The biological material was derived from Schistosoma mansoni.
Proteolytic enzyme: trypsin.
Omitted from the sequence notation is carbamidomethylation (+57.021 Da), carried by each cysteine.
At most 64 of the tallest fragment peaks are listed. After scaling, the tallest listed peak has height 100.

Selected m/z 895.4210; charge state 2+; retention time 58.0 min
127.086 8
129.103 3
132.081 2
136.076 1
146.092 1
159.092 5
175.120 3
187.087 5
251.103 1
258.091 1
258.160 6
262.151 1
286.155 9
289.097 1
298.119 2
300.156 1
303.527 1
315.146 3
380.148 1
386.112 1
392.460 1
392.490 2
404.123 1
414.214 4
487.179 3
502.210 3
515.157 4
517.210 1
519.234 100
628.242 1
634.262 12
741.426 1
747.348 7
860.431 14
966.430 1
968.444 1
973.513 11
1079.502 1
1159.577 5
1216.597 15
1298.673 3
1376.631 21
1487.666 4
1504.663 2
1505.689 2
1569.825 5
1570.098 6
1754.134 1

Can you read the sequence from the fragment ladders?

Converting the precursor at m/z 895.4210 (2+) to neutral mass gives 1788.827 Da.

y ladder as read from the C-terminus, with water plus a proton (19.018) as the base:
y1 175.120: +156.102 = R
y2 262.151: +87.031 = S
y4 519.234: +257.083 = possibly C(+57.02) + P, or E + Q
y5 634.262: +115.028 = D
y6 747.348: +113.086 = L/I
y7 860.431: +113.083 = L/I
y8 973.513: +113.082 = L/I
y? 1159.577: +186.064 = possibly W, or A + D, or E + G
y? 1216.597: +57.020 = G
y? 1376.631: +160.034 = C(+57.02)
The whole peptide (MH+) lies 413.20 above the last y ion, matching unidentified residues

The b ions, taken from the N-terminus, build up from a proton (1.007):
b2 286.155: +285.148 = possibly E + R, or V + W
b3 414.214: +128.059 = Q

What the steps support is (285.148 Da)QCG(186.064 Da)LLLD(257.083 Da)SR; they leave the rest open. Any L could be I.

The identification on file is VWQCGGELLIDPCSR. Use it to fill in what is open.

The gap of 285.148 is VW, calculated 285.148.
The gap of 186.064 is GE, calculated 186.064.
The gap of 257.083 is PC(+57.02), calculated 257.083.
Its calculated mass is 1788.829 Da, and the precursor gives 1788.827.

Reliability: 99%
Explained peaks:
159.092 → W immonium
175.120 → y1
258.091 → int(PC)
258.160 → a2
262.151 → y2
286.155 → b2
289.097 → int(QC)
300.156 → int(GEL)
315.146 → int(WQ)
404.123 → int(CGGE)
414.214 → b3
502.210 → y4-NH3
519.234 → y4
634.262 → y5
747.348 → y6
860.431 → y7
973.513 → y8
1159.577 → y10
1216.597 → y11
1376.631 → y12
1487.666 → y13-NH3